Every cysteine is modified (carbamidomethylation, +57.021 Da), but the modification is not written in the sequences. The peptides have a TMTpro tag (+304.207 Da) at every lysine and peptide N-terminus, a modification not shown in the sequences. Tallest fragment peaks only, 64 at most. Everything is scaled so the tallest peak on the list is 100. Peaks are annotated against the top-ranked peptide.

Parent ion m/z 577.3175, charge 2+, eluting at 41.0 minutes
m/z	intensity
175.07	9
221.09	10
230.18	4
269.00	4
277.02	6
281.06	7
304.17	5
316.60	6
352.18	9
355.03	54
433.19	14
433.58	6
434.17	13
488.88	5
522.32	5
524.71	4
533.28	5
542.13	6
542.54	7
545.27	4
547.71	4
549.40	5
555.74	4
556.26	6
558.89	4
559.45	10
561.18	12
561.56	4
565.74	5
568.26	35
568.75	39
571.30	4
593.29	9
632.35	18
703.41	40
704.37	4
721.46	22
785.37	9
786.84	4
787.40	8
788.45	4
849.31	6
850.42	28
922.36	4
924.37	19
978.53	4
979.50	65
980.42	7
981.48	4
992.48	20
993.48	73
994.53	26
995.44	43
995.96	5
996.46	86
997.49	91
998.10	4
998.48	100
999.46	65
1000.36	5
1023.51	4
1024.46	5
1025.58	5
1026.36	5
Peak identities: 175.07 -> y1, 304.17 -> y2, 522.32 -> y4, 593.29 -> y5, 721.46 -> y6, 561.18 -> b2, 632.35 -> b3, 703.41 -> b4, 850.42 -> b5, 979.50 -> b6, 352.18 -> y6-H2O²⁺, 533.28 -> a2, 433.19 -> b1 or y3-H2O, 568.75 -> precursor-H2O²⁺, 980.42 -> b6+i
Plausible peptides:
1. QQAAFER | 0.99
Mods: only the fixed ones
Explained intensity: 26%
Bond coverage: 6 of 6
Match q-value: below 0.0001
Order taken from the database: none

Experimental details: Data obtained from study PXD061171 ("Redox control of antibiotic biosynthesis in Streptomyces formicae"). Derived from Streptomyces formicae. Experimental condition: material: whole-cell biomass; medium: SFM agar; time: 5 days growth. For digestion, trypsin was used. How were the spectra acquired? On Orbitrap Eclipse, using CID. Fragment m/z values are accurate only to about 0.5.